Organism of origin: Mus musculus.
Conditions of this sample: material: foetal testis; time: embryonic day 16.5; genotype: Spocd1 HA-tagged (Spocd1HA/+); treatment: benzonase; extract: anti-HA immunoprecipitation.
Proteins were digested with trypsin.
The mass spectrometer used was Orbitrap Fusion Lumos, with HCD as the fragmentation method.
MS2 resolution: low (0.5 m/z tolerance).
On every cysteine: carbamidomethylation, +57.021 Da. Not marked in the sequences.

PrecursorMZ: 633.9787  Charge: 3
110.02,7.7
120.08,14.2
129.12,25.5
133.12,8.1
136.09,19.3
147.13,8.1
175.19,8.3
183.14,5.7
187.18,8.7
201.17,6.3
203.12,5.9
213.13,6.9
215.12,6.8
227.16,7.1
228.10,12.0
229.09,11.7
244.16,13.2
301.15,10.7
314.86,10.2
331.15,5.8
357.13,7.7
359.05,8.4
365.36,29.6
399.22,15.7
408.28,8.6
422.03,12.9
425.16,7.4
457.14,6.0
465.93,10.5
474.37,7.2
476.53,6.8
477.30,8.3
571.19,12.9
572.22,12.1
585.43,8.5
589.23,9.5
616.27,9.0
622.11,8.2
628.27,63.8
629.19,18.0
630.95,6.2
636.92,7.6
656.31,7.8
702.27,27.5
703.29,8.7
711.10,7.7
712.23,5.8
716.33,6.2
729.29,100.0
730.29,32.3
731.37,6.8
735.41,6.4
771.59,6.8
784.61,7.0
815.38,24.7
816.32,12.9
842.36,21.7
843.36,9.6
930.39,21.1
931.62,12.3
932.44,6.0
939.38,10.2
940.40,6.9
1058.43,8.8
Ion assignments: 175.19 [y_1+], 399.22 [y_3+], 571.19 [y_5+], 628.27 [y_6+], 314.86 [y_6++], 729.29 [y_7+], 365.36 [y_7++], 842.36 [y_8+], 422.03 [y_8++], 771.59 [y_14++], 359.05 [b_3+], 589.23 [b_5+], 702.27 [b_6+], 815.38 [b_7+], 408.28 [b_7++], 930.39 [b_8+], 465.93 [b_8++], 1058.43 [b_9+], 636.92 [b_11++], 244.16 [y_2-H2O+], 331.15 [a_3+], 110.02 [Imm-H], 629.19 [y_6+ M+1], 703.29 [b_6+ M+1], 730.29 [y_7+ M+1], 816.32 [b_7+ M+1], 843.36 [y_8+ M+1]
Proposed sequence: KMVDDLLDQITGGDHSR, secure, 99%
Precursor mass error: -0.7 ppm
Explained intensity: 61%
Cleavages seen: 11 of 16
Source protein: Bromodomain-containing protein 9 (Brd9, Q3UQU0)
Protein positions: 437-453
Organism: Mus musculus
Neutral mass: 1898.914 Da